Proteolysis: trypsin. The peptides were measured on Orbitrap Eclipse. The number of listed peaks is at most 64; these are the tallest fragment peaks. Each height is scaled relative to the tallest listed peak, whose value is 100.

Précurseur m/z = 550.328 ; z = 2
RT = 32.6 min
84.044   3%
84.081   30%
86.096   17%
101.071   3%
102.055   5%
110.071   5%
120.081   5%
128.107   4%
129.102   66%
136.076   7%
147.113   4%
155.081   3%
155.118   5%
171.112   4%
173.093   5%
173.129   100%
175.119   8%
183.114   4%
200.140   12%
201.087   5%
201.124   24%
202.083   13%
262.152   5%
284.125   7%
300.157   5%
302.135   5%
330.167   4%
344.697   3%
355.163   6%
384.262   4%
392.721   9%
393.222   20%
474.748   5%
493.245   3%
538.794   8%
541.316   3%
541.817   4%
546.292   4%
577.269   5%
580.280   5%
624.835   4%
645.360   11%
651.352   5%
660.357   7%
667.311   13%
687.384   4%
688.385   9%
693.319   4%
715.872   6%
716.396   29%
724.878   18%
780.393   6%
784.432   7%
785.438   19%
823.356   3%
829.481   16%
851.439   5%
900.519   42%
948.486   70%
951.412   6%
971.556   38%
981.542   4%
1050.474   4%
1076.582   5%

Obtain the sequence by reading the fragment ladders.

Precursor neutral mass is 1098.641 Da (m/z 550.328, charge state 2+).

Stepping through the y ions from the C-terminus, beginning from water plus a proton (19.018):
y1 175.119: +156.101 = R
y ion 546.292: +371.173 = residues not identified by this step
y ion 645.360: +99.068 = V
y ion 716.396: +71.036 = A
y ion 829.481: +113.085 = L/I
y ion 900.519: +71.038 = A
y ion 971.556: +71.037 = A
MH+ - last y ion: 128.09 = K

From the N-terminus, the b series, with one proton (1.007) as its origin:
b2 200.140: +199.133 = a mass that would fit A + K
b4 384.262: +184.122 = a mass that would fit A + L/I

The steps fix KAALAV{371.173}R, where a mass stands for residues that they leave open. Leu and Ile weigh the same, so both are written L.

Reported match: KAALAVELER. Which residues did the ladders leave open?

ELE weighs 371.169, for the gap of 371.173.
Peptide mass: 1098.640 Da (calculated).

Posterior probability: 0.99
Assignments:
84.044 → E-18 immonium
84.081 → K-17 immonium
86.096 → L/I immonium
102.055 → E immonium
175.119 → y1
183.114 → b2-17
200.140 → b2
300.157 → internal AVE
384.262 → b4
541.817 → parent-17(2+)
546.292 → y4
645.360 → y5
716.396 → y6
829.481 → y7
900.519 → y8
971.556 → y9
Apparently also in the isolation window: SIEATAKPALSSSC[+57.0215]VK (3+), giving y1 147.113, b2 201.124, b3 330.167, y4 493.245, y5 580.280, y6 667.311, y7 780.393, y9 948.486, y10 1076.582